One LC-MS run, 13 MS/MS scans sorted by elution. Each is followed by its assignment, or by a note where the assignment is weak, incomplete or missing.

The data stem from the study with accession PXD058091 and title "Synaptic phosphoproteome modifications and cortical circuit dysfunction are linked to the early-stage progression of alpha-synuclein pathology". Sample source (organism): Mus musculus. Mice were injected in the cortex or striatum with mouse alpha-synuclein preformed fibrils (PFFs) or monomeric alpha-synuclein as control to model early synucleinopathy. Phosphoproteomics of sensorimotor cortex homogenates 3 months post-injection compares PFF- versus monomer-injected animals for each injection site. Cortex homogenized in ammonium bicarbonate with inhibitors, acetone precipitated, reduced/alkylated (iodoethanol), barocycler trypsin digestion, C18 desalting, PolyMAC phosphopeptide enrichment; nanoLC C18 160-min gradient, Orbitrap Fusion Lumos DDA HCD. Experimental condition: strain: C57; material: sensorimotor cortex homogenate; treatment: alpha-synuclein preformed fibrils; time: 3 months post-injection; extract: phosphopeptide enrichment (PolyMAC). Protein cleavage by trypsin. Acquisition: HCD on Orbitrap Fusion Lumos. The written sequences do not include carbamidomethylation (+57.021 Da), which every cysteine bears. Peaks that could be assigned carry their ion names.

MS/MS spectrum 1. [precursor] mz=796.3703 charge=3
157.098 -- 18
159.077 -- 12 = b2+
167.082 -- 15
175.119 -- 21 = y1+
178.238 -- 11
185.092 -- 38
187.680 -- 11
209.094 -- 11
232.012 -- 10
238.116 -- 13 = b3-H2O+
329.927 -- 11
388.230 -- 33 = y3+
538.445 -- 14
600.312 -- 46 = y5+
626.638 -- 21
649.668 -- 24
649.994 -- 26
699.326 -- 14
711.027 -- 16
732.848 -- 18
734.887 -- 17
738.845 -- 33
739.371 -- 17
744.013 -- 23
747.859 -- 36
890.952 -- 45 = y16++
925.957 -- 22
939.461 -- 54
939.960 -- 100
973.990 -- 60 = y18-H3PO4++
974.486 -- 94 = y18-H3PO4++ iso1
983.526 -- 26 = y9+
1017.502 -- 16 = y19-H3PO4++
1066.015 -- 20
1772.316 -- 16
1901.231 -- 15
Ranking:
#1 ASPSPS(+79.97)PSEARQEPASKPDVNR	0.90

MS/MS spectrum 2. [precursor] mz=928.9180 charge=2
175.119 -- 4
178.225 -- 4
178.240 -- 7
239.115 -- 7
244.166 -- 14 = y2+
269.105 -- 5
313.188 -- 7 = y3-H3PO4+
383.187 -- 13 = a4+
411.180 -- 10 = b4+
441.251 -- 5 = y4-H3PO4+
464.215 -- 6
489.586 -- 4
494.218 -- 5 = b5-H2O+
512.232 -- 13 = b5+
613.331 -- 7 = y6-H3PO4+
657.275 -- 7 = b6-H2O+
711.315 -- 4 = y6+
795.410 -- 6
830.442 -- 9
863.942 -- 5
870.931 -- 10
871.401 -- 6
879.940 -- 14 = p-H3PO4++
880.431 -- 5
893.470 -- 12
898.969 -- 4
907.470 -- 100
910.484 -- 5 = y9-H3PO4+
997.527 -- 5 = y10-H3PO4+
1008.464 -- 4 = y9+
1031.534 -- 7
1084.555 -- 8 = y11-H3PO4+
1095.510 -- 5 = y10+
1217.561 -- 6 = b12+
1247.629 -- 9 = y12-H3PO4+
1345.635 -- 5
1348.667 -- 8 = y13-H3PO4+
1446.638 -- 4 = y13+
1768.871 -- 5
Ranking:
#1 AAMHTYSSPTVATQS(+79.97)PK	0.98

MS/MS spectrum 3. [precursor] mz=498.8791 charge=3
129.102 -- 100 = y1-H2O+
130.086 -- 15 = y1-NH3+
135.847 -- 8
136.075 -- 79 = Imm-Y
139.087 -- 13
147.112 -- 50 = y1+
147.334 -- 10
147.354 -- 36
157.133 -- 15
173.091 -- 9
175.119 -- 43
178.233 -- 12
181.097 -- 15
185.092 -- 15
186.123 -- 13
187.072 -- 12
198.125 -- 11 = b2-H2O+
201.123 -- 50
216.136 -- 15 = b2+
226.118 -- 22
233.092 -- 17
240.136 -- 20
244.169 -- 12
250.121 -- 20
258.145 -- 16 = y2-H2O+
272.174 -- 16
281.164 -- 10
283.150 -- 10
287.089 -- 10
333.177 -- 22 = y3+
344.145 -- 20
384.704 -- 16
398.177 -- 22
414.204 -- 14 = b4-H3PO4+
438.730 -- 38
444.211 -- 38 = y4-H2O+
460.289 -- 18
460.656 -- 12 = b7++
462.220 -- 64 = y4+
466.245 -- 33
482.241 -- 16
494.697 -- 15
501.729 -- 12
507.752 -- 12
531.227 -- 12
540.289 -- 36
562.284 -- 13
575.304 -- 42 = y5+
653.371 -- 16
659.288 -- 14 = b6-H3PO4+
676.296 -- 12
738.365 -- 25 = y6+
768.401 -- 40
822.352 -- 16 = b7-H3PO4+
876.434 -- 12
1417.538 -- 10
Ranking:
#1 SKS(+79.97)EMNYIEGEK	0.70
#2 S(+79.97)KSEMNYIEGEK	0.30
Same sequence; the site is what is uncertain.

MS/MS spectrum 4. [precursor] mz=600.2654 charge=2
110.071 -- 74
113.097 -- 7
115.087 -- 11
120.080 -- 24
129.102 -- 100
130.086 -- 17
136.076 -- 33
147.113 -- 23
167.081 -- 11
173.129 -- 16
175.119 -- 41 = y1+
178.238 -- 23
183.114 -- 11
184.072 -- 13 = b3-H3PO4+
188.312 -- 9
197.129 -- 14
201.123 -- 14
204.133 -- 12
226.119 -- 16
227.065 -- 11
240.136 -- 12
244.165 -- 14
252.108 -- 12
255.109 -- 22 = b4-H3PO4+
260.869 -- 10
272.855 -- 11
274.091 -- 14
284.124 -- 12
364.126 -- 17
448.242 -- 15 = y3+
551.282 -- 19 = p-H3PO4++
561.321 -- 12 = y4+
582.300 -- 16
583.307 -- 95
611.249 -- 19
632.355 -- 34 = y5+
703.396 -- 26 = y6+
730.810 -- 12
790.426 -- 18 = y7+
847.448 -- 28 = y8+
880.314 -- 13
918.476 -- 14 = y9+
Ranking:
#1 GS(+79.97)GAGSAALCLR	0.99

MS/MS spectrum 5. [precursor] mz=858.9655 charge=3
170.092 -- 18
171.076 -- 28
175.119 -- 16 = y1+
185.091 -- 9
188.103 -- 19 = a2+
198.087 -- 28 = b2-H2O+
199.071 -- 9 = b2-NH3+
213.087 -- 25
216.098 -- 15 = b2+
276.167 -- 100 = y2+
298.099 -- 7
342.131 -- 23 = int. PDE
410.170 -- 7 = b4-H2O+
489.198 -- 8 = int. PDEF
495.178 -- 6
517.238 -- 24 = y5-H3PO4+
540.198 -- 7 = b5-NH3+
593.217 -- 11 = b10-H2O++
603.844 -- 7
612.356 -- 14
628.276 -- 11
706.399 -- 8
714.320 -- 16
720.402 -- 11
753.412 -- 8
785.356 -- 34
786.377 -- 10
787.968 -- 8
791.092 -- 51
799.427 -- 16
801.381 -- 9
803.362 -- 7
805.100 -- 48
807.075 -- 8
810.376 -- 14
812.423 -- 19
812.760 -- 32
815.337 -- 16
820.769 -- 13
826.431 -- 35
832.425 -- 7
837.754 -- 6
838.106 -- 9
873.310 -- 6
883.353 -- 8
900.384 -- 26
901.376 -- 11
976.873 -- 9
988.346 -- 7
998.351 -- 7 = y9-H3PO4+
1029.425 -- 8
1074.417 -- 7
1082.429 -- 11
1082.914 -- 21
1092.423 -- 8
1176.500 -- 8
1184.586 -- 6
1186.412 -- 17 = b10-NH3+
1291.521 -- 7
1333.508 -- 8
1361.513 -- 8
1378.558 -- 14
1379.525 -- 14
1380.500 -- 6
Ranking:
#1 QSPDEFCHSDFEDAS(+79.97)QGS(+79.97)DTR	0.65
#2 QSPDEFCHS(+79.97)DFEDASQGS(+79.97)DTR	0.20
Same sequence; the site is what is uncertain.

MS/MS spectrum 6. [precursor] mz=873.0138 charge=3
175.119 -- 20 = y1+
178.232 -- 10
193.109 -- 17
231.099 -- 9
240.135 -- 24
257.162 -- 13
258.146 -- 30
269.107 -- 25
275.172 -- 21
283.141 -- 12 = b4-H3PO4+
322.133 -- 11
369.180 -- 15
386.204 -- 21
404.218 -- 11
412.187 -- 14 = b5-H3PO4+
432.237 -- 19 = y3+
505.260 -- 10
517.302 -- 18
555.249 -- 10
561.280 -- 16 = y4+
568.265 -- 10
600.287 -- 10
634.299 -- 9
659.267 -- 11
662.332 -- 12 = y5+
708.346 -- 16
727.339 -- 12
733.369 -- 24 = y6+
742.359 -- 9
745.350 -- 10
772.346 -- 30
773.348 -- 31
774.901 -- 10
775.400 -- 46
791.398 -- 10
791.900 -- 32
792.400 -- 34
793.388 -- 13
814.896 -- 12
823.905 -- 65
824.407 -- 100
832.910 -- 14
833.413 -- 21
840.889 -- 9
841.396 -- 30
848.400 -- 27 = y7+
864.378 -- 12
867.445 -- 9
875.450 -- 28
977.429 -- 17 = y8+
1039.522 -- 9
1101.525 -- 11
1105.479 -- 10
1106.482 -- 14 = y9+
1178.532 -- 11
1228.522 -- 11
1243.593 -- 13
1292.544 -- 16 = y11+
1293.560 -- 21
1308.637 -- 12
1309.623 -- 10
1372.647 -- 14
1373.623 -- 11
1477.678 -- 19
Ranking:
#1 GAAT(+79.97)EPSQEGSTEGEEEDATEAWR	0.35
#2 GAATEPSQEGS(+79.97)TEGEEEDATEAWR	0.25
#3 GAATEPS(+79.97)QEGSTEGEEEDATEAWR	0.20
#4 GAATEPSQEGST(+79.97)EGEEEDATEAWR	0.10
Same sequence; the site is what is uncertain.

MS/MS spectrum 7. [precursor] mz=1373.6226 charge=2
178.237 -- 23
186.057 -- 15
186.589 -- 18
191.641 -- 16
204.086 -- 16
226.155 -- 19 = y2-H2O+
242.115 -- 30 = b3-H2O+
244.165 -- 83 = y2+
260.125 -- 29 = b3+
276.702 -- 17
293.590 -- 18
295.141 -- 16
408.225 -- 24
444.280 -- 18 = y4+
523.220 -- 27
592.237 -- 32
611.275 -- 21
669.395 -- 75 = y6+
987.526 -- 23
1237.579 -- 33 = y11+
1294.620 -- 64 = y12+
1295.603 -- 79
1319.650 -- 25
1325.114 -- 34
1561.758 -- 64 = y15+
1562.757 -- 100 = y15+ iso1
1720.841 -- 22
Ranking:
#1 TASISSS(+79.97)PSEGTPAVGSYGCTPQSLPK	0.40
#2 TASISSSPSEGT(+79.97)PAVGSYGCTPQSLPK	0.20
#3 TASISSSPS(+79.97)EGTPAVGSYGCTPQSLPK	0.10
#4 TASISS(+79.97)SPSEGTPAVGSYGCTPQSLPK	0.10
Same sequence; the site is what is uncertain.

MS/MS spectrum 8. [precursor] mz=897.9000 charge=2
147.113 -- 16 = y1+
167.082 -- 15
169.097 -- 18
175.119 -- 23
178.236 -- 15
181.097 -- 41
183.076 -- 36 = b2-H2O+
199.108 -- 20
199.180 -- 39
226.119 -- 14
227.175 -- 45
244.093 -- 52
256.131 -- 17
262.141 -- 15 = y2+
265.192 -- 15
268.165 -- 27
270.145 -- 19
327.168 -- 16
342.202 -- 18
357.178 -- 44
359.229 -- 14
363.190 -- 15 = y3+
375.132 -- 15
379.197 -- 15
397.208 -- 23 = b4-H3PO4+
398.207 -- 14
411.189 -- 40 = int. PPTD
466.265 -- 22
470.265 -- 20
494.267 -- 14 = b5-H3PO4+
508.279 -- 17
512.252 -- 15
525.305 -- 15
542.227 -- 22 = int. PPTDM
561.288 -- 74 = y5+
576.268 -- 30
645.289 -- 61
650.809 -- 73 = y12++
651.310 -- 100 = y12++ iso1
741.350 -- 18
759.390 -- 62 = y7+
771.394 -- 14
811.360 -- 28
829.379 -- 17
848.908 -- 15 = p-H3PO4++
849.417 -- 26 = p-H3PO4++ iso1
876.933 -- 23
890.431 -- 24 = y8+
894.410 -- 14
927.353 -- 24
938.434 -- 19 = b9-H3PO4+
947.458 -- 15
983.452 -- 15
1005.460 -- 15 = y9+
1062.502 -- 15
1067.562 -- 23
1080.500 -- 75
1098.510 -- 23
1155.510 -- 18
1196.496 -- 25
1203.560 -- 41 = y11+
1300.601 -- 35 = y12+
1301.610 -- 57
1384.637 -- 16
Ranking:
#1 (+42.01)-SALT(+79.97)PPTDMPTPTTDK	0.85
#2 (+42.01)-S(+79.97)ALTPPTDMPTPTTDK	0.15
Same sequence; the site is what is uncertain.

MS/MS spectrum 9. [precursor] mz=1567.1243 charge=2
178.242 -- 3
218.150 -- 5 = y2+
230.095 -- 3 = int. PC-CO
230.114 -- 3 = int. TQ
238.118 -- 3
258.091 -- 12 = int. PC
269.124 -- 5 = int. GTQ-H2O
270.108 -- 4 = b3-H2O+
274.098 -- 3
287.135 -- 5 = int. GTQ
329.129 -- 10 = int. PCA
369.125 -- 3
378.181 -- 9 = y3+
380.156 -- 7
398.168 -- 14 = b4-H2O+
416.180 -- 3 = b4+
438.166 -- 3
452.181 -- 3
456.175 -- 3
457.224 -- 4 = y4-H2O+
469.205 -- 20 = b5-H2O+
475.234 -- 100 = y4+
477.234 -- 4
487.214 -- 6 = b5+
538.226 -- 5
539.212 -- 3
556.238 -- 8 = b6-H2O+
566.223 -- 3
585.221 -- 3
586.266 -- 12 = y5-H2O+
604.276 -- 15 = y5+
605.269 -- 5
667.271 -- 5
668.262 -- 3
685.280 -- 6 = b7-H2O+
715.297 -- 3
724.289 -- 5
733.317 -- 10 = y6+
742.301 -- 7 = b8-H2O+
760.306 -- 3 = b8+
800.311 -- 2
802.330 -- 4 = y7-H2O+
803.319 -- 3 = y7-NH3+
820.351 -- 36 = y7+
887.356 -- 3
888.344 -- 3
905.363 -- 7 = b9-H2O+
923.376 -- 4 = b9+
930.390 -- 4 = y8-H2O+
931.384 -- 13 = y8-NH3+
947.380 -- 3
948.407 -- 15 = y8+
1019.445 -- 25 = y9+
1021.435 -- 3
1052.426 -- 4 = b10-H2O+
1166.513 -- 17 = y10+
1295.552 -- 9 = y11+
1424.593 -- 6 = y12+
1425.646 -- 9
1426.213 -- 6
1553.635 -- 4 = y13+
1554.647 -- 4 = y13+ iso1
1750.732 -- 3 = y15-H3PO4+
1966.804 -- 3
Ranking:
#1 EGTQASEGYFSQS(+79.97)QEEEFAQSEEPCAK	0.70
#2 EGTQASEGYFS(+79.97)QSQEEEFAQSEEPCAK	0.30
Same sequence; the site is what is uncertain.

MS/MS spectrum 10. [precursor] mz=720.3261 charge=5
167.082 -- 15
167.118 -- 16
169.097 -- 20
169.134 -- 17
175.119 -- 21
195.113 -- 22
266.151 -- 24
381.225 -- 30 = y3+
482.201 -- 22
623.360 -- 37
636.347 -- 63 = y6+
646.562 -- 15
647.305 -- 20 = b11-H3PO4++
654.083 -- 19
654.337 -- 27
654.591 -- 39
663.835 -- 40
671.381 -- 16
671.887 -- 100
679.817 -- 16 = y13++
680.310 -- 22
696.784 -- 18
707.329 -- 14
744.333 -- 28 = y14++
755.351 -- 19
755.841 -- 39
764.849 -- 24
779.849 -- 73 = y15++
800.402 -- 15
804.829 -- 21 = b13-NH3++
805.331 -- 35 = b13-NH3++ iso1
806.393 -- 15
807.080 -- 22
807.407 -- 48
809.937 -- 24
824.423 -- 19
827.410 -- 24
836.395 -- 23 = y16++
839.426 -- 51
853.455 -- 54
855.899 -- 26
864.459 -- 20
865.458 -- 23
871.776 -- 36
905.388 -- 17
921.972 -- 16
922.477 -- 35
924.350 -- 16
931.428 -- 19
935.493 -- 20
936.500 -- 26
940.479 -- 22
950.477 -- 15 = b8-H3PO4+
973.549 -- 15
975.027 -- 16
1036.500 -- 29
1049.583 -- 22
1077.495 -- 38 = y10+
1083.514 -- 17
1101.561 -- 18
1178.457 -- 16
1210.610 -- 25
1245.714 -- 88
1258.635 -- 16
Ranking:
#1 FRT(+79.97)PSELHNDNFSLSTIAEGSHPNDDPSAPHK	0.60
#2 FRTPS(+79.97)ELHNDNFSLSTIAEGSHPNDDPSAPHK	0.30
Same sequence; the site is what is uncertain.

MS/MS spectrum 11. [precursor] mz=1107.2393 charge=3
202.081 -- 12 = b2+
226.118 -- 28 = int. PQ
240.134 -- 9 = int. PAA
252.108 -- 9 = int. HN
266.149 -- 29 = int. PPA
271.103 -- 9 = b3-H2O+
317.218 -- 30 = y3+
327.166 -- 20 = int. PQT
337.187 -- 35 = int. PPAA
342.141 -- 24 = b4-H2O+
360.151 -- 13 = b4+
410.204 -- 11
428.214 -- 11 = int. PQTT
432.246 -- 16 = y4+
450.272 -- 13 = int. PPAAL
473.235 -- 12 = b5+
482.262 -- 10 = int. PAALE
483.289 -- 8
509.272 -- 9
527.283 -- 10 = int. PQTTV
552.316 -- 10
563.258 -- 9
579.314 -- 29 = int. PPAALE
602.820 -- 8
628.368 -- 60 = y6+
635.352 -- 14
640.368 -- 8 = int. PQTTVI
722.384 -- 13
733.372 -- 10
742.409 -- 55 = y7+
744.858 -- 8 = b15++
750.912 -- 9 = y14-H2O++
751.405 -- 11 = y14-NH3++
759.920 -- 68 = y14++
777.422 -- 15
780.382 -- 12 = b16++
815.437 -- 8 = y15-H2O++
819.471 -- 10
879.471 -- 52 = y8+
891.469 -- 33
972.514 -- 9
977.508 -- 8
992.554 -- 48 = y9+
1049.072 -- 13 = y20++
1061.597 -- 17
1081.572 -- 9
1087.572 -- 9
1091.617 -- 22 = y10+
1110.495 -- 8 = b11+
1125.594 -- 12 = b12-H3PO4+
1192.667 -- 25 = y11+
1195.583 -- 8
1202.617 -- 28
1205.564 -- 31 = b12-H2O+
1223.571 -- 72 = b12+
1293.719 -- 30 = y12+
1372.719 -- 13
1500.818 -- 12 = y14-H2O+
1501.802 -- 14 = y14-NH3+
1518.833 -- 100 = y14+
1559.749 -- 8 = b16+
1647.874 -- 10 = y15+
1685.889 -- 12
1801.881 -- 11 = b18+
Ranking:
#1 NSSAITS(+79.97)PKGSLPPAALEPQTTVIHNPVDGIK	0.85
#2 NSSAIT(+79.97)SPKGSLPPAALEPQTTVIHNPVDGIK	0.10
Same sequence; the site is what is uncertain.

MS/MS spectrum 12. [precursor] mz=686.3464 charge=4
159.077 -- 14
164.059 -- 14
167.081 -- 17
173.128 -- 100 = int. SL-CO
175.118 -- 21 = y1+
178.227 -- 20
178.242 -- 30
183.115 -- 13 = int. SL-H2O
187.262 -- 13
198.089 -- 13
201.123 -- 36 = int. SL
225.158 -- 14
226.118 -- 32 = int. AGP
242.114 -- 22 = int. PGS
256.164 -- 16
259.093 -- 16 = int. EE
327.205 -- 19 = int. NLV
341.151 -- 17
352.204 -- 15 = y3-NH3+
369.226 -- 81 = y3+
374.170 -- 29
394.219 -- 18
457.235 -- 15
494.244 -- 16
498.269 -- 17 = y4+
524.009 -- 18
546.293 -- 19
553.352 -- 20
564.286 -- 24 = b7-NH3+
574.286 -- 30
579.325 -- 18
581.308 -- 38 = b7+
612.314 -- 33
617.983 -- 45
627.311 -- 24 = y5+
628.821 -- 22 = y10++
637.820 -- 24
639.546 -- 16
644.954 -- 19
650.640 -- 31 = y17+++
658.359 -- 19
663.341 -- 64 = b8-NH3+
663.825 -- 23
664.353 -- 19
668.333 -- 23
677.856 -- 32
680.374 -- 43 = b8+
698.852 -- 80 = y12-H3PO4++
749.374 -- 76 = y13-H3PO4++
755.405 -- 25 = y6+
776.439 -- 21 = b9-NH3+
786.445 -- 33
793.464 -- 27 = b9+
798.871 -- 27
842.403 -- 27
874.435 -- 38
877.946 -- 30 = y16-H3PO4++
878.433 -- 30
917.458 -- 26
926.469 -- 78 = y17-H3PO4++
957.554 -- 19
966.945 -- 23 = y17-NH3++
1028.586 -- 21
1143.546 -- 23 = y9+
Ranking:
#1 AAGPGNLVLPGSLTAS(+79.97)LECVKEEPPR	0.95

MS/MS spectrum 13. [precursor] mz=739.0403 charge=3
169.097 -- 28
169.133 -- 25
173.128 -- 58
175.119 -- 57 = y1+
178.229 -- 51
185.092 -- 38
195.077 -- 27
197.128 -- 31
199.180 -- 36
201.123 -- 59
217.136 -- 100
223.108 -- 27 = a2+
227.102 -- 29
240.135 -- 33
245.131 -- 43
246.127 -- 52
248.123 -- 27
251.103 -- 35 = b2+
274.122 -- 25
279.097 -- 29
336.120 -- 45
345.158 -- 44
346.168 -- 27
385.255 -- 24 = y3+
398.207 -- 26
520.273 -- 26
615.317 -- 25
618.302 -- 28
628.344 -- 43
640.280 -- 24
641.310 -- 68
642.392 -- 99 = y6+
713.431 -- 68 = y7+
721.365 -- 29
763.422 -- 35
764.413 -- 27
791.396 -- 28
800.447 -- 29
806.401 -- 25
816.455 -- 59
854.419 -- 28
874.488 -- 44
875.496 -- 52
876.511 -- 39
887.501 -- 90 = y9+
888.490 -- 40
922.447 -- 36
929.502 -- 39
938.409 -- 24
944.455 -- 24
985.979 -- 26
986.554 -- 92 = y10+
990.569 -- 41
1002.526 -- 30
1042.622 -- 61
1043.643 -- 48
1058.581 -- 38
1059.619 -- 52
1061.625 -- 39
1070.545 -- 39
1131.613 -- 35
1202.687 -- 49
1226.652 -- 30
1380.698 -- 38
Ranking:
#1 SYSTSS(+79.97)PINIVVSSAGLSPIR	0.50
#2 SYSTS(+79.97)SPINIVVSSAGLSPIR	0.15
#3 SYS(+79.97)TSSPINIVVSSAGLSPIR	0.10
#4 SYST(+79.97)SSPINIVVSSAGLSPIR	0.10
Same sequence; the site is what is uncertain.